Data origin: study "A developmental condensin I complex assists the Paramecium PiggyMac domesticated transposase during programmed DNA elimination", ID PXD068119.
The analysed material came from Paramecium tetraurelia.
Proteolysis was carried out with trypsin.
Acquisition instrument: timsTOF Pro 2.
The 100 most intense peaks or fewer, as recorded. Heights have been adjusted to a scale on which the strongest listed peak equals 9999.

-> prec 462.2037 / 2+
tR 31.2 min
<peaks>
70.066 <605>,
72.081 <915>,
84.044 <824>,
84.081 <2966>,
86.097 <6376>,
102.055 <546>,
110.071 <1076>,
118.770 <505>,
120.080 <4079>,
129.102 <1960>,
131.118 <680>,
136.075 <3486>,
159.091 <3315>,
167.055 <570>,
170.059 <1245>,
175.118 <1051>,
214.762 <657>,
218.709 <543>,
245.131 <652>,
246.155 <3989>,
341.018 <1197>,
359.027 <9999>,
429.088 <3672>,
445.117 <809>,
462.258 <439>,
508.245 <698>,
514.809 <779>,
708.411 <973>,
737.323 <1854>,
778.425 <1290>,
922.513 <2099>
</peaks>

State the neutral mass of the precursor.
922.393 Da, found by subtracting 1.00728 from the m/z and multiplying the difference by 2.

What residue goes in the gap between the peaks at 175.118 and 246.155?
The difference is 71.037, which corresponds to alanine (A), residue mass 71.037.

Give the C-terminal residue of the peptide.
The residue is arginine (R).

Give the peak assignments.
- 120.08: F immonium
- 159.09: W immonium
- 175.12: y1
- 246.16: y2
- 508.25: y4
- 737.32: y6

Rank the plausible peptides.
WNDFDAR
Confidence: fairly confident
Close rivals: n/a

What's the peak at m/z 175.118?
mz=175.118; ion=y1; description=the last residue (R), charge 1+